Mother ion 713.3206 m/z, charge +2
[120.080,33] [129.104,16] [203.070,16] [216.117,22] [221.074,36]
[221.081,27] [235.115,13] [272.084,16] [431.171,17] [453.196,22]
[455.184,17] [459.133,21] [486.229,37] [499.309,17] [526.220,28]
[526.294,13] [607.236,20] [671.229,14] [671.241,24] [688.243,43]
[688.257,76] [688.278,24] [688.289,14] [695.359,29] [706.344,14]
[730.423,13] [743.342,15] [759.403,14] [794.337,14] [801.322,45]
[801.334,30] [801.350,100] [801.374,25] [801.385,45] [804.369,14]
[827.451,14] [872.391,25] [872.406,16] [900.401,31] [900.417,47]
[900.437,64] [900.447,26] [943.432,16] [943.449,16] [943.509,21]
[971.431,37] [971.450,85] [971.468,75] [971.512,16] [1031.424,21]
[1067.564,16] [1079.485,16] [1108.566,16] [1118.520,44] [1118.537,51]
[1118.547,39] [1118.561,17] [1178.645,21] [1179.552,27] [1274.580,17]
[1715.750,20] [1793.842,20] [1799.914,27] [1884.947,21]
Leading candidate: RDEDGDLVAFSSD
Chance of being right: 0.99
Formula: C58H88N16O26
Calculated monoisotopic mass: 1424.6056 Da
Mass error: +14.8 ppm
Cleavages seen: 6 of 12
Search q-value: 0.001
From protein: Sequestosome-1 (SQSTM1, Q13501)
Protein positions: 68-80
Protein's organism: Homo sapiens
Precursor neutral mass: 1424.627 Da
Stretches of unproven order: R1-D6, S12-D13
Fragment ions:
[120.080,33](imm(F)) [129.104,16](?) [203.070,16](y2-H2O+) [216.117,22](?) [221.074,36](y2+)
[221.081,27](?) [235.115,13](?) [272.084,16](?) [431.171,17](?) [453.196,22](?)
[455.184,17](y4+) [459.133,21](?) [486.229,37](b9++) [499.309,17](?) [526.220,28](y5+)
[526.294,13](?) [607.236,20](?) [671.229,14](b6-NH3+) [671.241,24](?) [688.243,43](?)
[688.257,76](b6+) [688.278,24](?) [688.289,14](?) [695.359,29](?) [706.344,14](?)
[730.423,13](?) [743.342,15](?) [759.403,14](?) [794.337,14](?) [801.322,45](?)
[801.334,30](b7+) [801.350,100](?) [801.374,25](?) [801.385,45](?) [804.369,14](?)
[827.451,14](?) [872.391,25](?) [872.406,16](a8+) [900.401,31](b8+) [900.417,47](?)
[900.437,64](?) [900.447,26](?) [943.432,16](?) [943.449,16](a9+) [943.509,21](?)
[971.431,37](?) [971.450,85](b9+) [971.468,75](?) [971.512,16](?) [1031.424,21](?)
[1067.564,16](?) [1079.485,16](?) [1108.566,16](?) [1118.520,44](b10+) [1118.537,51](?)
[1118.547,39](?) [1118.561,17](?) [1178.645,21](?) [1179.552,27](?) [1274.580,17](b12-H2O+)
[1715.750,20](?) [1793.842,20](?) [1799.914,27](?) [1884.947,21](?)

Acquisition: Sample from Homo sapiens. Sample conditions: run type: fraction series; strain: IHW09075; material: HLA-homozygous B lymphoblastoid cells; medium: RPMI with 15% fetal bovine serum and sodium pyruvate; extract: HLA-DQ-bound peptides (SPVL3 antibody affinity eluate); fraction: RP-HPLC fraction 20. These peptides were analyzed without prior protease digestion. The experiment used TripleTOF 5600 as its mass spectrometer.